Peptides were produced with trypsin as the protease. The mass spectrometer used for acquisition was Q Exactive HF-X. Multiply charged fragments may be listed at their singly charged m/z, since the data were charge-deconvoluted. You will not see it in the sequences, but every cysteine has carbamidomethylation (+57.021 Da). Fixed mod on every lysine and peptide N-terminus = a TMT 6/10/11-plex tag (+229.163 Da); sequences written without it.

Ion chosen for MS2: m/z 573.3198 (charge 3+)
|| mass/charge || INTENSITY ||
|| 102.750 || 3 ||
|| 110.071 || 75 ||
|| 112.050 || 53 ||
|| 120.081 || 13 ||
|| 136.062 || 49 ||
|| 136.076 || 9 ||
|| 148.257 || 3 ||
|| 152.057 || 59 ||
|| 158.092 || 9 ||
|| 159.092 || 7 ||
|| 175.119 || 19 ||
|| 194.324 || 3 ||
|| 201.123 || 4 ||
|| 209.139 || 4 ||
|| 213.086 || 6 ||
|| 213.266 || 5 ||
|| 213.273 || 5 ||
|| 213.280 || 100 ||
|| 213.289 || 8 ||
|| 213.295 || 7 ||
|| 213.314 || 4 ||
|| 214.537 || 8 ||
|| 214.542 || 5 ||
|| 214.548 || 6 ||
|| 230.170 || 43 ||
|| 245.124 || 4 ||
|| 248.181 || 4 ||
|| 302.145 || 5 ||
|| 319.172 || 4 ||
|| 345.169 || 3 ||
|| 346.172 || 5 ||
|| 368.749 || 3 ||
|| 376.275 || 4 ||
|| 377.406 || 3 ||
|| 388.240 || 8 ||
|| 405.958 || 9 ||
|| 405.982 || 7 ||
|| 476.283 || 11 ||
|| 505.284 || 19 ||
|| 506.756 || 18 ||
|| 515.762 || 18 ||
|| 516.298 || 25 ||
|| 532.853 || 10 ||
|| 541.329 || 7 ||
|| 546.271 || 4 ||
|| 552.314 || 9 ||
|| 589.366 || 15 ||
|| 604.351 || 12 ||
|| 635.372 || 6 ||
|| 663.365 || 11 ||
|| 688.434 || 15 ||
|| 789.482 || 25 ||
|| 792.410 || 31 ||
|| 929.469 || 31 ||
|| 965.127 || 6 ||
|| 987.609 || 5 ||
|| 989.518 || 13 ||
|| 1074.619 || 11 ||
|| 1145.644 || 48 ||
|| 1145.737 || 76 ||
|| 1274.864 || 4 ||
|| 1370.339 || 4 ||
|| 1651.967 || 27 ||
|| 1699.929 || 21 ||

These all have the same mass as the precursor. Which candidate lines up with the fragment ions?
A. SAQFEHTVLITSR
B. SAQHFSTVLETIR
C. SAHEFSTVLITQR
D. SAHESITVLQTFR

A, SAQFEHTVLITSR. Looking at matched b and y ions, we get 11 for A, 3 for B, 2 for C and 2 for D.

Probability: 99%
Fragment annotation:
m/z 110.07: Imm-H
m/z 120.08: Imm-F
m/z 158.09: y1-NH3
m/z 175.12: y1
m/z 230.17: intact tag
m/z 245.12: y2-NH3
m/z 346.17: y3-NH3
m/z 388.24: b2
m/z 476.28: y4
m/z 506.76: b7-H2O++
m/z 515.76: b7++
m/z 516.30: b3
m/z 589.37: y5
m/z 635.37: a4
m/z 663.37: b4
m/z 688.43: y6
m/z 789.48: y7
m/z 792.41: b5
m/z 929.47: b6